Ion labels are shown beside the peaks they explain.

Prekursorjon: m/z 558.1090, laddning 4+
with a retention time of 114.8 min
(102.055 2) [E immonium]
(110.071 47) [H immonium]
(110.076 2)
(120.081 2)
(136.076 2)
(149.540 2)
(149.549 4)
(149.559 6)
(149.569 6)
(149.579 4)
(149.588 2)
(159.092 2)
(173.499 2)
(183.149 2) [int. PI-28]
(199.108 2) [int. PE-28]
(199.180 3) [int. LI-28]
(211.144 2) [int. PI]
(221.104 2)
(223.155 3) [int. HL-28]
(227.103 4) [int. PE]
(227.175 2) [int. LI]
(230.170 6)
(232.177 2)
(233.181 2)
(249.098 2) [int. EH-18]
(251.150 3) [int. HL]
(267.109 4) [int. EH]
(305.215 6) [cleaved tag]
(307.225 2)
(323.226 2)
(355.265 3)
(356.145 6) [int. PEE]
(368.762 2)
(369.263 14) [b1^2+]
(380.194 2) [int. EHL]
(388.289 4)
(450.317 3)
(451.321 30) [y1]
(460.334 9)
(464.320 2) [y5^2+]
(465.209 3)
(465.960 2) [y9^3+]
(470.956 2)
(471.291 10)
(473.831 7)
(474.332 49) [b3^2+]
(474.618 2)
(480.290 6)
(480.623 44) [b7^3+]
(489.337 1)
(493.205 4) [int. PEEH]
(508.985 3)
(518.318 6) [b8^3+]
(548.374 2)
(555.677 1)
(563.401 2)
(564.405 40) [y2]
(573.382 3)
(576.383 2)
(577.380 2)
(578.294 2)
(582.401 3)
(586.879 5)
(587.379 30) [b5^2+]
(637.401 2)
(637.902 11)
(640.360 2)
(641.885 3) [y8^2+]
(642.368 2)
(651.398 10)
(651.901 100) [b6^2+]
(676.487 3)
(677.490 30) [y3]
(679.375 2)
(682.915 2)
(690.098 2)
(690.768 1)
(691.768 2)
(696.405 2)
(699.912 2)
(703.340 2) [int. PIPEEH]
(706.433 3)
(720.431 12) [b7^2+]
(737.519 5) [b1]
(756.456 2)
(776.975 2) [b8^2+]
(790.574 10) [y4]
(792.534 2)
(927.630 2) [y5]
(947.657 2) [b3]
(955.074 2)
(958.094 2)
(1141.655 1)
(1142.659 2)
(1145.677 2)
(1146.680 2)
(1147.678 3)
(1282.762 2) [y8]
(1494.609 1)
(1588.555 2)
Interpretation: (tmtpro)-K(tmtpro)PIPEEHLILK(tmtpro) (99%)
Mods: a TMTpro tag on the N-terminus, a TMTpro tag on K1 and a TMTpro tag on K11 | Formula: C86[13C]21H180N18[15N]6O25 | Precursor error: -0.4 ppm | Matched intensity: 71% | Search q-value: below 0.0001 | Source protein: Protein transport protein Sec31A (Sec31a, Q3UPL0) | Protein positions: 1120-1130 | Protein's organism: Mus musculus

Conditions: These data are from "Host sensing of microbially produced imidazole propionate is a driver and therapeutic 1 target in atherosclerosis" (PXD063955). This sample is of Mus musculus origin. Peptides were produced with trypsin as the protease. The mass spectrometer used was Orbitrap Fusion, with HCD as the fragmentation method.